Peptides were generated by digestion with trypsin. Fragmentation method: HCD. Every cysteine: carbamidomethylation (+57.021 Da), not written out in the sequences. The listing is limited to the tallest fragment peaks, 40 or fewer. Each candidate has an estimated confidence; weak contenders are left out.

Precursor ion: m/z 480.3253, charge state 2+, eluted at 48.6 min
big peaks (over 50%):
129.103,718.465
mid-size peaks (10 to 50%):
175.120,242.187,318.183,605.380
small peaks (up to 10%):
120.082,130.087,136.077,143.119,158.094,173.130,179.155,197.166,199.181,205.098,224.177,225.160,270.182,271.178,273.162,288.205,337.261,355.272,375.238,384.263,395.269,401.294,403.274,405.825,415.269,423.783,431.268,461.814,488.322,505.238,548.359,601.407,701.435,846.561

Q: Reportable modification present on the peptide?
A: Negative.

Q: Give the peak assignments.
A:
y1 +R: 175.120
y2 +L: 288.205
y3 +I: 401.294
y4 +F: 548.359
y5 +G: 605.380
y6 +I: 718.465
y7 +K: 846.561
y7++: 423.783
b2 +LK: 242.187
b3 +I: 355.272
y1-NH3: 158.094
y2-NH3: 271.178
y3-NH3: 384.263
y6-NH3: 701.435
y7-NH3++: 415.269
b2-H2O: 224.177
b2-NH3: 225.160
b3-H2O: 337.261
b4-NH3: 395.269
internal-GF: 205.098
internal-IGF: 318.183
internal-IGFI: 431.268
imm F: 120.082

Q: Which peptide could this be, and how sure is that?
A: LKIGFILR
Reliability: 0.99